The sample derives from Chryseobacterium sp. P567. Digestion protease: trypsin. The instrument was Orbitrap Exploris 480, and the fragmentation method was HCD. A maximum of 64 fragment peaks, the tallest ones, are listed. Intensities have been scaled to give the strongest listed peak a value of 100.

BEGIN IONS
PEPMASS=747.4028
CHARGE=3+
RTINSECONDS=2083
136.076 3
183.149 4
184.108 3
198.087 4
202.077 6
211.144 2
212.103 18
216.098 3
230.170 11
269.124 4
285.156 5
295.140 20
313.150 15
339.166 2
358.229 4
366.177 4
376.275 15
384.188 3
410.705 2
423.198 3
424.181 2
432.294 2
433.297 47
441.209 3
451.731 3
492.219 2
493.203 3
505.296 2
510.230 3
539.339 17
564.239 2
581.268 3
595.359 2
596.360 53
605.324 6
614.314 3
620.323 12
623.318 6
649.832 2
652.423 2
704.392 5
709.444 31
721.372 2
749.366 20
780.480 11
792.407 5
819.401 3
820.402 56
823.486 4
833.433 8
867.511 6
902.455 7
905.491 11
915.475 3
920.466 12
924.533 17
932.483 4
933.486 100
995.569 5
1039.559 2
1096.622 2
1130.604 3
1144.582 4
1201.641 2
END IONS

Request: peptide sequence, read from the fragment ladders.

The precursor is at m/z 747.4028, its charge is 3+, and its neutral mass is 2239.187 Da.

The y ladder begins at 19.018 (water plus a proton) and is read from the C-terminus:
y1 376.275: +357.257 = K(+229.16)
y2 433.297: +57.022 = G
y3 596.360: +163.063 = Y
y4 709.444: +113.084 = L/I
y5 780.480: +71.036 = A
y6 867.511: +87.031 = S
y7 924.533: +57.022 = G
y8 995.569: +71.036 = A
y9 1096.622: +101.053 = T
Remaining mass between the last y ion and MH+: 1143.57 = a stretch that the mass alone does not identify

Starting from a proton (1.007), the b series reads from the N-terminus:
b1 358.229: +357.222 = Q with the terminal +229.16
b2 505.296: +147.067 = F
b3 620.323: +115.027 = D
b4 749.366: +129.043 = E
b5 820.402: +71.036 = A
b6 933.486: +113.084 = L/I
b8 1144.582: +211.096 = a gap that fits N + P (order open)

Combined: (tmt)-QFDEAL[211.096]TAGSALYGK(tmt). These steps give only the mass of each gap. Read L as L or I.

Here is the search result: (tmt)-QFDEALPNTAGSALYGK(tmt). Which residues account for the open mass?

PN weighs 211.096, for the gap of 211.096.
The whole peptide comes to 2239.189 Da, against 2239.187 measured.

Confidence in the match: 0.99
Peak identities: 376.275: y1, 433.297: y2, 596.360: y3, 709.444: y4, 780.480: y5, 867.511: y6, 924.533: y7, 995.569: y8, 1096.622: y9, 358.229: b1, 505.296: b2, 620.323: b3, 749.366: b4, 820.402: b5, 933.486: b6, 1144.582: b8, 915.475: b6-H2O, 721.372: a4, 792.407: a5, 905.491: a6, 183.149: LP-CO internal, 184.108: PN-CO internal, 198.087: NT-H2O internal, 211.144: LP internal, 212.103: PN internal, 216.098: NT internal, 295.140: PNT-H2O internal, 313.150: PNT internal, 384.188: PNTA internal, 441.209: PNTAG internal, 136.076: immonium Y, 230.170: intact tag